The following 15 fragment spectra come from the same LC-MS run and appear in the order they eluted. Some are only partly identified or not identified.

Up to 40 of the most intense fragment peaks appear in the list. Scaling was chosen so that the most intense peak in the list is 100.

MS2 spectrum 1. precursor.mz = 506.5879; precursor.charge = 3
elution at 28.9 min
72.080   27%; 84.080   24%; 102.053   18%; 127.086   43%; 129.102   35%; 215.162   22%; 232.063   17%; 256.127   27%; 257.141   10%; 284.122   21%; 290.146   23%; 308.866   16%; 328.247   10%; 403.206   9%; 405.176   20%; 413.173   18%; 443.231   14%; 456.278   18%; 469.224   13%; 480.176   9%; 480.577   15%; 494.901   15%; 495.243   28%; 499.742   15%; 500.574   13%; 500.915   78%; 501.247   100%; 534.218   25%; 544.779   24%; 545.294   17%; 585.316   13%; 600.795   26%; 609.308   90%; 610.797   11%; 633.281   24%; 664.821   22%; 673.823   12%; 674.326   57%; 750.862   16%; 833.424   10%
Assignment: K(carb)EEVKVEVEDDR
Reliability: fairly confident, 85%
Lower-ranked matches: something else (doubtful, 15%)
Calculated mass: 1516.7369 Da; Mass error: +3.3 ppm; Bond coverage: 8 of 11; Precursor neutral mass: 1516.742 Da
Fragment ions: y2 290.146 | y3 405.176 | y4 534.218 | y5 633.281 | y8²⁺ 495.243 | y9²⁺ 544.779 | y10²⁺ 609.308 | y11²⁺ 673.823 | b7²⁺ 443.231 | y10-NH3²⁺ 600.795 | y11-H2O²⁺ 664.821 | b2-NH3 284.122 | b3-NH3 413.173 | b4-H2O²⁺ 256.127 | precursor-H2O³⁺ 500.574 | precursor-NH3³⁺ 500.915 | int. EVKV 456.278 | Imm-V 72.080 | Imm-K-NH3 84.080 | Imm-E 102.053 | precursor-NH3³⁺ iso1 501.247

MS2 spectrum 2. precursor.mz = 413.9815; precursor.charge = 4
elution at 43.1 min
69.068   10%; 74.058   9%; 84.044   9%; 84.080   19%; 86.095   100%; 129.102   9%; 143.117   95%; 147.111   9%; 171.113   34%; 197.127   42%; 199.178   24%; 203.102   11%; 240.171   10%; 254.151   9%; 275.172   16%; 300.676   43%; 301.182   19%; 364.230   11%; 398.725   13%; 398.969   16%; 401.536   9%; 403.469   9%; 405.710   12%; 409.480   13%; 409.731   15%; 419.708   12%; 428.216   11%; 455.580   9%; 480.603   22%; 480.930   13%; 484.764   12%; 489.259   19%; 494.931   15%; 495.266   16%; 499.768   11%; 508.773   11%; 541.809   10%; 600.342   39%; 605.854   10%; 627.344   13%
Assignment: GLTEK(carb)ILGHKEEQK
Reliability: doubtful, 35%
Lower-ranked matches: something else (leaning, 65%)
Precursor neutral mass: 1651.897 Da
Fragment ions: y1 147.111 | y2 275.172 | y7²⁺ 428.216 | y8²⁺ 484.764 | y12³⁺ 494.931 | b2 171.113 | y1-H2O 129.102 | y7-NH3²⁺ 419.708 | b3-H2O 254.151 | a2 143.117 | precursor-H2O⁴⁺ 409.480 | precursor-NH3⁴⁺ 409.731 | Imm-T 74.058 | Imm-E-H2O 84.044 | Imm-K-NH3 84.080 | Imm-L/I 86.095 | y12³⁺ iso1 495.266

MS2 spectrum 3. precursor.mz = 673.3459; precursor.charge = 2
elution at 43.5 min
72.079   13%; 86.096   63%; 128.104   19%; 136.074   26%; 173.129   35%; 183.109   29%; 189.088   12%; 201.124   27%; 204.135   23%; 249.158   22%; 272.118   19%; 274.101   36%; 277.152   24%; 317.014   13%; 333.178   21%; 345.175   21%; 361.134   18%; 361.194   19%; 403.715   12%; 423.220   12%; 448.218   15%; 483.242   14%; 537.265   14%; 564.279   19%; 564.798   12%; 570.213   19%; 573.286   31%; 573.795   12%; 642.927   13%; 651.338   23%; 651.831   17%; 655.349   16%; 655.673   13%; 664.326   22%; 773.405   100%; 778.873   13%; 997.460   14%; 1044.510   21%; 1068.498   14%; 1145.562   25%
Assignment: no peptide assigned
Precursor neutral mass: 1344.677 Da

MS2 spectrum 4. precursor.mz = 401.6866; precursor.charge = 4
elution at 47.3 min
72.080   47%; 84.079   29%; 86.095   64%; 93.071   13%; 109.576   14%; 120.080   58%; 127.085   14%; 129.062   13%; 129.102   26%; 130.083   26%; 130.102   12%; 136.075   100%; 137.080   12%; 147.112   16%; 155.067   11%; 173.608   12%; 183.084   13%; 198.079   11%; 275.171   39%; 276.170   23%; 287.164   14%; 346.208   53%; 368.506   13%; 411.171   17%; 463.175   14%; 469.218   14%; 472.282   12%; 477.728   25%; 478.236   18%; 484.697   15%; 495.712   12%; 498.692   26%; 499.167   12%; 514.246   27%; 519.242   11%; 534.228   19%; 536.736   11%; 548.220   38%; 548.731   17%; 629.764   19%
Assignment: IEEELGSEAVYAGAK and a calcium ion in place of two protons (+37.947 Da), position not fixed by the fragments
Reliability: tentative, 40%
Lower-ranked matches: something else (tentative, 60%)
Precursor neutral mass: 1602.717 Da
Fragment ions: y1 147.112 | y3 275.171 | y4 346.208 | y4²⁺ 173.608 | y10²⁺ 495.712 | y1-H2O 129.102 | Imm-V 72.080 | Imm-L/I 86.095 | Imm-Y 136.075 | Imm-Y iso1 137.080

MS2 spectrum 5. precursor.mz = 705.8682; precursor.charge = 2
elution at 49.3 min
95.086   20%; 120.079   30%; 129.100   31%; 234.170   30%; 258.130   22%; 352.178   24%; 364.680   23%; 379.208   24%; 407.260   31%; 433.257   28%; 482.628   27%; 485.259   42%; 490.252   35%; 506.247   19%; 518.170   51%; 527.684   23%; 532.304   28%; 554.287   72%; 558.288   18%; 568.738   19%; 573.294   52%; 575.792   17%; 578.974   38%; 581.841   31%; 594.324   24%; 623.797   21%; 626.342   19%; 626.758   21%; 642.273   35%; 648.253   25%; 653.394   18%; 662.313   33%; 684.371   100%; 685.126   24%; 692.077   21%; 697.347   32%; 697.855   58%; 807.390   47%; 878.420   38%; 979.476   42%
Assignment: FLK(carb)TAAYGHFGR
Reliability: leaning, 65%
Lower-ranked matches: (carb)-FLKTAAYGHFGR (doubtful, 15%); something else (doubtful, 20%)
Same sequence; the site is what is uncertain.
Precursor neutral mass: 1409.722 Da
Fragment ions for the first candidate: y3 379.208 | y5 573.294 | y7 807.390 | y8 878.420 | y9 979.476 | y10²⁺ 575.792 | precursor-NH3²⁺ 697.347 | Imm-F 120.079

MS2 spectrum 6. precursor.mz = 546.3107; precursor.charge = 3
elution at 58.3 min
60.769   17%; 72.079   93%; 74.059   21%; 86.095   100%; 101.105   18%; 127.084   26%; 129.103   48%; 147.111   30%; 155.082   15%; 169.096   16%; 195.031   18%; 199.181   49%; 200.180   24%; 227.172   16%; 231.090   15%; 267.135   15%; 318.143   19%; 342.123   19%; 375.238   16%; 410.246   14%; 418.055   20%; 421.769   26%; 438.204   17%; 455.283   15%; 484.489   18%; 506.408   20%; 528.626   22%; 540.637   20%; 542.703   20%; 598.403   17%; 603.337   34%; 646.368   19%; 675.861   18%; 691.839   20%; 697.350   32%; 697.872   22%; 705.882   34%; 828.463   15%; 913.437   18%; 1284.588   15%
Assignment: unidentified
Precursor neutral mass: 1635.910 Da

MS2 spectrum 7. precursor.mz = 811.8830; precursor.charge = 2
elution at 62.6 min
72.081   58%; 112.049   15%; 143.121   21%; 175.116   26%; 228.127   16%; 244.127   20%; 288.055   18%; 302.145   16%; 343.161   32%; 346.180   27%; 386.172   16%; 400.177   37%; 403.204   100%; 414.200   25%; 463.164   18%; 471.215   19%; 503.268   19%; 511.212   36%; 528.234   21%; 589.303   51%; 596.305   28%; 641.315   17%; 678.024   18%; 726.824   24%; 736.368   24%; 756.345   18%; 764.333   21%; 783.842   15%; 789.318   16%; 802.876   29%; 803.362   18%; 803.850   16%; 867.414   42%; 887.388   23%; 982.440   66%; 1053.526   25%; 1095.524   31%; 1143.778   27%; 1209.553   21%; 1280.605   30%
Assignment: (fo)-LSNSGSMKSNSVGNGR
Reliability: doubtful, 30%
Lower-ranked matches: something else (leaning, 70%)
Precursor neutral mass: 1621.751 Da
Fragment ions: y1 175.116 | y3 346.180 | y4 403.204 | y6 589.303 | y13 1280.605 | b3 343.161 | y4-NH3 386.172 | precursor-H2O²⁺ 802.876 | precursor-NH3²⁺ 803.362 | int. SVG 244.127 | Imm-V 72.081

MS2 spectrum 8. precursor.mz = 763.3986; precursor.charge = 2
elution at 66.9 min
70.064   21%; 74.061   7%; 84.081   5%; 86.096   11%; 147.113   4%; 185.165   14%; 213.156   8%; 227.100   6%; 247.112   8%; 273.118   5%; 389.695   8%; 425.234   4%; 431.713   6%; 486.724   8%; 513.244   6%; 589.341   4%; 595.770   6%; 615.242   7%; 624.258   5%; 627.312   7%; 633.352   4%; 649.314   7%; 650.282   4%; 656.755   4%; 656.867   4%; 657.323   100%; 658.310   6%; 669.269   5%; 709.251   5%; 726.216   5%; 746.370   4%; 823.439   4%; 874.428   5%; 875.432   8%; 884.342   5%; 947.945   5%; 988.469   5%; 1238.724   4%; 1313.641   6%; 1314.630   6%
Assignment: VIPEVNPEAMEGIK
Reliability: tentative, 40%
Lower-ranked matches: something else (tentative, 60%)
Precursor neutral mass: 1524.783 Da
Fragment ions: y1 147.113 | y8 874.428 | y9 988.469 | y12 1313.641 | y12²⁺ 657.323 | b2 213.156 | a2 185.165 | int. PE 227.100 | int. PEAMEG 615.242 | Imm-P 70.064 | Imm-K-NH3 84.081 | Imm-L/I 86.096

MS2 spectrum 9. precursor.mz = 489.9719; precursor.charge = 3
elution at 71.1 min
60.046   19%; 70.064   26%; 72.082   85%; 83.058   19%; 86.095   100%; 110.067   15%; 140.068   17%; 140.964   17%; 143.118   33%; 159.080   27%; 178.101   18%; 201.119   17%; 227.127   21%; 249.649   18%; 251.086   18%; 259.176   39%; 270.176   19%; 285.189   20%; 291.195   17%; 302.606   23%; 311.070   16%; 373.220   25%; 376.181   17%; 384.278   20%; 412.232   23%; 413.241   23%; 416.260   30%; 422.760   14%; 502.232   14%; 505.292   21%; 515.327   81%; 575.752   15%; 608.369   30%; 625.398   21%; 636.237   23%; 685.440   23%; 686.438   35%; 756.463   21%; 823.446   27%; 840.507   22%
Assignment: IQK(carb)LVSAGIVQIR
Reliability: leaning, 70%
Lower-ranked matches: (carb)-IQKLVSAGIVQIR (doubtful, 15%); something else (doubtful, 15%)
Same sequence; the site is what is uncertain.
Precursor neutral mass: 1466.894 Da
Fragment ions for the first candidate: y3 416.260 | y4 515.327 | y6 685.440 | y7 756.463 | b5 625.398 | b8 840.507 | b5-NH3 608.369 | b8-NH3²⁺ 412.232 | int. K(carb)L 285.189 | Imm-V 72.082 | Imm-L/I 86.095

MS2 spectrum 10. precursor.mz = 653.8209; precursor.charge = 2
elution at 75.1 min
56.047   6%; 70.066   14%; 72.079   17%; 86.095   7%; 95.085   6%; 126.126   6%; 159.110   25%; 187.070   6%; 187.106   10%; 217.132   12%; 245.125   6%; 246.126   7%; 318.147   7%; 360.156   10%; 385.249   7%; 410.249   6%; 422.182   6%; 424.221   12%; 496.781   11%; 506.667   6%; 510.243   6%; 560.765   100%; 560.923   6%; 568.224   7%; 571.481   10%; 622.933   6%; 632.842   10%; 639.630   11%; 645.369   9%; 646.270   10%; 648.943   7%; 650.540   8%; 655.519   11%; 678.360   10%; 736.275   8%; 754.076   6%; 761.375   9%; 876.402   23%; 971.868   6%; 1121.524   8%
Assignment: SVPFDMGGMPLR
Reliability: leaning, 80%
Lower-ranked matches: something else (doubtful, 20%)
Precursor neutral mass: 1305.627 Da
Fragment ions: y7 761.375 | y8 876.402 | y10²⁺ 560.765 | b2 187.106 | a2 159.110 | int. PF-CO 217.132 | int. PF 245.125 | int. PFD 360.156 | Imm-P 70.066 | Imm-V 72.079 | Imm-L/I 86.095

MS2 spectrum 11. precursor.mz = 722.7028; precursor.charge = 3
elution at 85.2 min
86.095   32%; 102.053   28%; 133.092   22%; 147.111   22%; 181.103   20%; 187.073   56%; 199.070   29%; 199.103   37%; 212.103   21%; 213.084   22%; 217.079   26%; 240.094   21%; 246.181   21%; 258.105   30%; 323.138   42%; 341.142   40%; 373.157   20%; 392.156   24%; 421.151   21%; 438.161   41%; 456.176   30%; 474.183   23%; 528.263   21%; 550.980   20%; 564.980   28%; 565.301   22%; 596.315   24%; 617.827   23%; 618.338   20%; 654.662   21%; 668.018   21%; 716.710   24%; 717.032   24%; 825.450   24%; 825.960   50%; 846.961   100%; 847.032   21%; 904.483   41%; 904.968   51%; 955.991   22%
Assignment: EGATDPTFIYFAHGLK(carb)EVK
Reliability: doubtful, 35%
Lower-ranked matches: something else (leaning, 65%)
Precursor neutral mass: 2165.087 Da
Fragment ions: y1 147.111 | y2 246.181 | y10²⁺ 617.827 | y14²⁺ 846.961 | y15²⁺ 904.483 | b2 187.073 | b3 258.105 | b5 474.183 | b3-H2O 240.094 | b4-H2O 341.142 | b5-H2O 456.176 | a1 102.053 | precursor-H2O³⁺ 716.710 | precursor-NH3³⁺ 717.032 | Imm-L/I 86.095

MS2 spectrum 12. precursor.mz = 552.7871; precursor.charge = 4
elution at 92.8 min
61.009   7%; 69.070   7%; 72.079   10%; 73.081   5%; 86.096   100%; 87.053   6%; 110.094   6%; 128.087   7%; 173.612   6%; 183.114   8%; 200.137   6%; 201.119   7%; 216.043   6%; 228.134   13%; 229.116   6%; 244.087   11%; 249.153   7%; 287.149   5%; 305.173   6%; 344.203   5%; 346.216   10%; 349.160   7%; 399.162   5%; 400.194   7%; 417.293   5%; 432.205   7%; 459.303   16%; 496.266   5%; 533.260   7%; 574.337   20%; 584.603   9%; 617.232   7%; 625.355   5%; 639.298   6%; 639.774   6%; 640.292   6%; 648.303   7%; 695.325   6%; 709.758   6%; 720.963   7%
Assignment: not identified
Precursor neutral mass: 2207.119 Da

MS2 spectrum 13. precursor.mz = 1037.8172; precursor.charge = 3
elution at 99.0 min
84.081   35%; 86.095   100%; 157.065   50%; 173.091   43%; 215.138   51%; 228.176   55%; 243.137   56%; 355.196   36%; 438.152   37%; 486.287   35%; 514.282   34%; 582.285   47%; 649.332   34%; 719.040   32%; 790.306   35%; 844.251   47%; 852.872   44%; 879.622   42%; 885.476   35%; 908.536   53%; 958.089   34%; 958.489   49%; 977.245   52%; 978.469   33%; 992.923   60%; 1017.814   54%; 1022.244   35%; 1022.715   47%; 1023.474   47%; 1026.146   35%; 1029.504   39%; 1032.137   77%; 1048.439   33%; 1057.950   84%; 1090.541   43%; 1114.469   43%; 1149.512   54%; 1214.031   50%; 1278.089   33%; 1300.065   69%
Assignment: IETAVK(carb)EALEWLDDNQSAEKEDYDEK
Reliability: tentative, 40%
Lower-ranked matches: something else (tentative, 60%)
Precursor neutral mass: 3110.430 Da
Fragment ions: y16²⁺ 992.923 | y19²⁺ 1149.512 | y20²⁺ 1214.031 | b2 243.137 | b5 514.282 | b8 885.476 | y17-H2O²⁺ 1048.439 | a2 215.138 | precursor-NH3³⁺ 1032.137 | Imm-K-NH3 84.081 | Imm-L/I 86.095

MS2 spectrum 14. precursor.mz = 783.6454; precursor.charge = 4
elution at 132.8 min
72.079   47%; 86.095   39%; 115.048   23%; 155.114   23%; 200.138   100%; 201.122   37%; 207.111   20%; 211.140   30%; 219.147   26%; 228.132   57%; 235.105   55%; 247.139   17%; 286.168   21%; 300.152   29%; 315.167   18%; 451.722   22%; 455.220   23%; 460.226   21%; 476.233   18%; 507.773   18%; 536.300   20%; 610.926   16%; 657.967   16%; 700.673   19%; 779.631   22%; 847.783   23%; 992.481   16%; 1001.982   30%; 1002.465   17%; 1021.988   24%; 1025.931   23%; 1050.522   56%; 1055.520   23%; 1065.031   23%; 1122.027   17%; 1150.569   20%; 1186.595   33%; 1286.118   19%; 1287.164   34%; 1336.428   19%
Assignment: not identified
Precursor neutral mass: 3130.552 Da

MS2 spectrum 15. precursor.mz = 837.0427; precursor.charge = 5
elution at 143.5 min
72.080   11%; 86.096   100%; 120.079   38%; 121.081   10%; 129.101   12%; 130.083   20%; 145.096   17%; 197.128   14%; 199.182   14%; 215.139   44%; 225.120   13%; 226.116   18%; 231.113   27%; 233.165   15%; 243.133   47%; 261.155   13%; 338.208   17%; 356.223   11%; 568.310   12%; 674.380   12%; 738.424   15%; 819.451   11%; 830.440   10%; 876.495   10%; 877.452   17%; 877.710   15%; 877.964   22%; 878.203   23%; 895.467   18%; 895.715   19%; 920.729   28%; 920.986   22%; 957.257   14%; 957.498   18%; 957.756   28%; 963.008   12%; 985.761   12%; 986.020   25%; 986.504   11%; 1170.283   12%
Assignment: ELLFTAPGALQYLSGVILFEETLYQSTAAGKPFVEVLK plus a calcium ion in place of two protons (+37.947 Da), site not determined
Reliability: tentative, 40%
Lower-ranked matches: something else (tentative, 60%)
Precursor neutral mass: 4180.177 Da
Fragment ions: y15²⁺ 819.451 | b2 243.133 | b3 356.223 | y1-H2O 129.101 | b2-H2O 225.120 | b3-H2O 338.208 | a2 215.139 | int. APG 226.116 | Imm-V 72.080 | Imm-L/I 86.096 | Imm-F 120.079 | Imm-F iso1 121.081

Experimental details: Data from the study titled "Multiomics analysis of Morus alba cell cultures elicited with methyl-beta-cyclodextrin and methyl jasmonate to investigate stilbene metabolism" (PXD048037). Sample origin: Morus alba. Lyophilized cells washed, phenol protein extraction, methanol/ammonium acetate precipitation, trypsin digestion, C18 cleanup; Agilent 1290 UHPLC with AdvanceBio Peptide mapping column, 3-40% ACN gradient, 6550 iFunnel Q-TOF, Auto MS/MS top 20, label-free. Conditions of this sample: material: suspension culture cells; extract: total protein, phenol extraction, tryptic digest. Protease for the digest: trypsin. Instrument: 6550 iFunnel Q-TOF LC/MS; fragmentation: CID.